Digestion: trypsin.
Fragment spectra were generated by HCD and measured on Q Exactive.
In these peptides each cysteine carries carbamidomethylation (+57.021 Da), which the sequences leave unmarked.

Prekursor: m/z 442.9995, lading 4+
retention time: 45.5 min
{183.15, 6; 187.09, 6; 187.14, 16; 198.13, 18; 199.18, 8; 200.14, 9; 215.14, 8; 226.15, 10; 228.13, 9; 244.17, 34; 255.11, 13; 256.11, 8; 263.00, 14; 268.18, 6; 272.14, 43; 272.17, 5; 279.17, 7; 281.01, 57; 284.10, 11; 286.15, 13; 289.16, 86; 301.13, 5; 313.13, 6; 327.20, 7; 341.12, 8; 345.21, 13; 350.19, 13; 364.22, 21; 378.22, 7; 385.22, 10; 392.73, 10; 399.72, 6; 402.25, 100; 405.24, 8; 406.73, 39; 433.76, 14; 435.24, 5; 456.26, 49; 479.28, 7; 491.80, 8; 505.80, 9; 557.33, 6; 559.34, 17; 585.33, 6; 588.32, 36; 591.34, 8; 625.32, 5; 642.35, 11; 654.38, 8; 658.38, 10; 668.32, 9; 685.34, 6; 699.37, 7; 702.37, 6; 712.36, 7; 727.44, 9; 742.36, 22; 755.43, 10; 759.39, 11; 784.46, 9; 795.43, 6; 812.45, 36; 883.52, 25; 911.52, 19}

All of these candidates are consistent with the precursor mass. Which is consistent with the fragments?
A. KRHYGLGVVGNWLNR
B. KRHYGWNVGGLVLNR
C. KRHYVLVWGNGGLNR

KRHYGLGVVGNWLNR (A). Totals of matched b and y ions: 15 for A, 4 for B and 3 for C.

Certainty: 0.99
Marked peaks:
mz,ion
200.14,int(LN-CO)
228.13,int(LN)
268.18,b2-NH3
272.14,y2-NH3
286.15,y4-NH3++
289.16,y2
301.13,int(HY)
327.20,int(GLGV)
378.22,b6++
385.22,y3-NH3
402.25,y3
405.24,b3-NH3
406.73,b7++
456.26,b8++
505.80,b9++
557.33,a4
585.33,b4
588.32,y4
591.34,b11++
625.32,b5-NH3
642.35,b5
685.34,y5-NH3
702.37,y5
727.44,a6
742.36,y6-NH3
755.43,b6
759.39,y6
784.46,a7
795.43,b7-NH3
812.45,b7
911.52,b8